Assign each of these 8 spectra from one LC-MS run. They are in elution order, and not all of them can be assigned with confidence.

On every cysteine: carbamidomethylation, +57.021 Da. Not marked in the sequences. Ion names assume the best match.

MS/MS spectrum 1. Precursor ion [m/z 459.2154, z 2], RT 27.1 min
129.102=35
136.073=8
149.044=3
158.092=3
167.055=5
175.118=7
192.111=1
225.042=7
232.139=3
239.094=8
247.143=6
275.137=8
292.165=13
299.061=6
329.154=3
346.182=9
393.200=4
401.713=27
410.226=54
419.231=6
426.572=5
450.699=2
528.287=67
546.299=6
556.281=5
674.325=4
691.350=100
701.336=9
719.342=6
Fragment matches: y6-H3PO4 = 691.350, y5-H3PO4 = 528.287, prec-H3PO4 2+ = 410.226, b2 = 292.165, y3 = 346.182, b2-NH3 = 275.137, immonium Y = 136.073, y1 = 175.118, y1-NH3 = 158.092, y3-NH3 = 329.154, y2 = 232.139, prec-NH3 2+ = 450.699
Peptide call: KYS[Phospho]LNGR
ID confidence: 0.99
Runners-up: nothing close
Precursor mass error: -0.6 ppm
Share of listed intensity explained: 66%
Backbone bonds with an ion: 4 of 6
Precursor neutral mass: 916.416 Da
Residues the ladder does not order: K1-Y2, S3-L4

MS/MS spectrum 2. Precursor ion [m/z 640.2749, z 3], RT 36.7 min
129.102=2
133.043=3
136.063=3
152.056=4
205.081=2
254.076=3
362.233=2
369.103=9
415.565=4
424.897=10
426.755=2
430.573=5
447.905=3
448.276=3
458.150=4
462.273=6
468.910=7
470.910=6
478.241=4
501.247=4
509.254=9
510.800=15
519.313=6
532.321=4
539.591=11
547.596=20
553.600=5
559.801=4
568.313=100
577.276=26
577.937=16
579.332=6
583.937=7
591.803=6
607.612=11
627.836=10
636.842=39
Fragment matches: b10 2+ = 568.313, b11 2+ = 636.842, b9 2+ = 510.800, prec-H3PO4 3+ = 607.612, b11-H2O 2+ = 627.836, b8 2+ = 462.273, b10-NH3 2+ = 559.801, immonium C(cam) = 133.043, b7 2+ = 426.755, y2 = 205.081
Peptide call: DRRPLLTAPDHCS[Phospho]DDA
ID confidence: 0.90
Runners-up: nothing close
Precursor mass error: -0.6 ppm
Share of listed intensity explained: 50%
Backbone bonds with an ion: 6 of 15
Precursor neutral mass: 1917.803 Da
Residues the ladder does not order: D1-T7, C12-D14, D15-A16

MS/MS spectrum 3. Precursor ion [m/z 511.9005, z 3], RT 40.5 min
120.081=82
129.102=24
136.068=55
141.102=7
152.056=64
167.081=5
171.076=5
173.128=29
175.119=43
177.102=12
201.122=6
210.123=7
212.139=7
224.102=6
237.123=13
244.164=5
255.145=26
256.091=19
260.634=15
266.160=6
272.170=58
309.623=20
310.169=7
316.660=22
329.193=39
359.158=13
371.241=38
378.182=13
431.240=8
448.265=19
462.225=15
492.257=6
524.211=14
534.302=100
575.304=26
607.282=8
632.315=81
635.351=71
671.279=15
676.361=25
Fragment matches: y4 = 534.302, y5 = 635.351, y2 = 272.170, y1 = 175.119, y3 = 371.241, y2-NH3 = 255.145, b4-H3PO4 = 448.265, b11-H2O 2+ = 671.279, b2 = 266.160
Peptide call: KHS[Phospho]LS[Phospho]SVTYVPR
ID confidence: 0.40
Runners-up: KHS[Phospho]LSS[Phospho]VTYVPR 0.35; KHSLS[Phospho]S[Phospho]VTYVPR 0.25
Precursor neutral mass: 1532.680 Da

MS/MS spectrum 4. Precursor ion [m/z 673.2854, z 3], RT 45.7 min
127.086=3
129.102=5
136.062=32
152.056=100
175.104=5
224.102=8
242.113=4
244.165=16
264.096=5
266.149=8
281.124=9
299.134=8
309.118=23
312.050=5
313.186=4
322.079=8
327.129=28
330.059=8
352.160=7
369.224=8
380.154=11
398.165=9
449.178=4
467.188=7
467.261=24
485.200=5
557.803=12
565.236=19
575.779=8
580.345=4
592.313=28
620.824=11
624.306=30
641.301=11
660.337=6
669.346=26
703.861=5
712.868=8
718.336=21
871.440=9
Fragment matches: b3 = 327.129, y5-H3PO4 = 467.261, b3-H2O = 309.118, y14-H3PO4 2+ = 718.336, y5 = 565.236, y2 = 244.165, y11-H3PO4 2+ = 557.803, y12-H3PO4 2+ = 641.301, b4-H2O = 380.154, b4 = 398.165, internal PGS[Phospho] = 322.079, internal SPG-H2O = 224.102, a3 = 299.134, b5-H2O = 467.188, b5 = 485.200, y1-H2O = 129.102, y6-H3PO4 = 580.345, internal SPG = 242.113, y3-H3PO4 = 313.186
Peptide call: [Gln->pyro-Glu]-QNTASPGS[Phospho]PVNSHLPGS[Phospho]PK
ID confidence: 0.95
Runners-up: nothing close
Precursor mass error: +0.0 ppm
Share of listed intensity explained: 41%
Backbone bonds with an ion: 5 of 18
Precursor neutral mass: 2016.834 Da
Residues the ladder does not order: Q1-T3, P6-L14, P15-S17, P18-K19

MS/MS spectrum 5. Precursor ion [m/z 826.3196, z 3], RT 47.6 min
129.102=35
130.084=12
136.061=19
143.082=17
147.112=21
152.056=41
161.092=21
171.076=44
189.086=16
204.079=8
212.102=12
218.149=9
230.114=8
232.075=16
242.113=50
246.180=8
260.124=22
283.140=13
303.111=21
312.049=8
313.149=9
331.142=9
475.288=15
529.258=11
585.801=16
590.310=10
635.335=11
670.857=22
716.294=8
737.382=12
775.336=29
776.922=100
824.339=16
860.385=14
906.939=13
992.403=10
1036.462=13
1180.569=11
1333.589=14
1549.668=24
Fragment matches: b3-H2O = 242.113, b2-H2O = 171.076, y1-H2O = 129.102, b3 = 260.124, a2 = 161.092, y1 = 147.112, internal AAC = 303.111, b2 = 189.086, y4 = 475.288, y9-H3PO4 = 1036.462, internal SAA-H2O = 212.102, y6 = 737.382, y1-NH3 = 130.084, y5 = 590.310, y2 = 218.149, internal CAV = 331.142, b4-H2O = 313.149, internal SAA = 230.114
Peptide call: TSAAACAVTDLS[Phospho]DDS[Phospho]DFDEKAK
ID confidence: 0.75
Runners-up: TSAAACAVT[Phospho]DLSDDS[Phospho]DFDEKAK 0.10
Precursor neutral mass: 2475.937 Da

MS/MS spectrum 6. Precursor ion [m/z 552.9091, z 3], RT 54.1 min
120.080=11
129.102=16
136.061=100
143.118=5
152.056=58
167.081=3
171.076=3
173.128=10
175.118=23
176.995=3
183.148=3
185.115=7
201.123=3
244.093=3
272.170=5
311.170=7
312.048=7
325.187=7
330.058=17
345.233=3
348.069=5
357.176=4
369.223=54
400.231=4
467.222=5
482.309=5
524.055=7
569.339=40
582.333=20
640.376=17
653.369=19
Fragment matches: y3 = 369.223, y5 = 569.339, y1 = 175.118, y6 = 640.376, y3 2+ = 185.115, y4 = 482.309, y2 = 272.170, b4-H3PO4 = 357.176, b3-H3PO4 = 244.093
Peptide call: S[Phospho]SSLQGMDMASLPPR
ID confidence: 0.35
Runners-up: SSS[Phospho]LQGMDMASLPPR 0.30; SS[Phospho]SLQGMDMASLPPR 0.30
Precursor neutral mass: 1655.705 Da

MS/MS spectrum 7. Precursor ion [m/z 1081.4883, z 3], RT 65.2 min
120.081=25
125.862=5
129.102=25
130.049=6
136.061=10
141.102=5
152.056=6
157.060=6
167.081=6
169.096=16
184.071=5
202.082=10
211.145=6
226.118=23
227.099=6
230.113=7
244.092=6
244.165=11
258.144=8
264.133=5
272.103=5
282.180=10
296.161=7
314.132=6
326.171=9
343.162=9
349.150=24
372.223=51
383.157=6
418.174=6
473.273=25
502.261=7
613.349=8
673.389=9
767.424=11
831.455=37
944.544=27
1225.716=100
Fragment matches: y12 = 1225.716, y3 = 372.223, y8 = 831.455, y9 = 944.544, y1-H2O = 129.102, immonium F = 120.081, y4 = 473.273, b3 = 349.150, internal PQ = 226.118, internal PA = 169.096, internal PAL = 282.180, b2 = 202.082, y6 = 673.389, y2-NH3 = 258.144, b4-H2O = 418.174, internal PTD = 314.132, internal PA-CO = 141.102, b2-H2O = 184.071
Peptide call: NSFSFSDEKLNS[Phospho]PTDST[Phospho]PALLSATVTPQK
ID confidence: 0.25
Runners-up: NSFSFS[Phospho]DEKLNS[Phospho]PTDSTPALLSATVTPQK 0.15; NSFSFSDEKLNS[Phospho]PTDS[Phospho]TPALLSATVTPQK 0.15; NSFSFSDEKLNS[Phospho]PT[Phospho]DSTPALLSATVTPQK 0.10
Precursor neutral mass: 3241.443 Da

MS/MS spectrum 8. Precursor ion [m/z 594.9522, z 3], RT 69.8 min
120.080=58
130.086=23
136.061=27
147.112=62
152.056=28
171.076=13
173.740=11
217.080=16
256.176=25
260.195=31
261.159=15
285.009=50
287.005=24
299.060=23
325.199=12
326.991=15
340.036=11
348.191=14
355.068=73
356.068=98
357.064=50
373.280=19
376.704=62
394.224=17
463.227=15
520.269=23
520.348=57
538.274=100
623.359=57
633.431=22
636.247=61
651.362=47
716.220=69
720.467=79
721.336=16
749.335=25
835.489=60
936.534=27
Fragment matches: y6 = 720.467, b6-H2O = 716.220, y1 = 147.112, b6-H3PO4 = 636.247, y7 = 835.489, b2-NH3 2+ = 120.080, y4 = 520.348, y2 = 260.195, y8 = 936.534, b7-H3PO4 = 749.335, b2 = 256.176, y1-NH3 = 130.086, y5 = 633.431, y3 = 373.280, internal TD = 217.080, internal LF = 261.159, internal SLF = 348.191, b3-H3PO4 = 325.199
Peptide call: RVS[Phospho]S[Phospho]SGLTDSLFILK
ID confidence: 0.50
Runners-up: RVS[Phospho]SS[Phospho]GLTDSLFILK 0.30; RVSS[Phospho]S[Phospho]GLTDSLFILK 0.15
Precursor neutral mass: 1781.835 Da

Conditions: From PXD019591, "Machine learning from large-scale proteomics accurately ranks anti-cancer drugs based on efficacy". This one is from Homo sapiens. Proteomic and phosphoproteomic profiling of a panel of AML, esophageal and hepatocellular carcinoma cell lines, each grown in three independent cultures, to train a machine learning model that ranks anti-cancer drugs by efficacy. Runs are basal profiles without drug treatment. The digestion used trypsin. Spectra were acquired on Q Exactive Plus.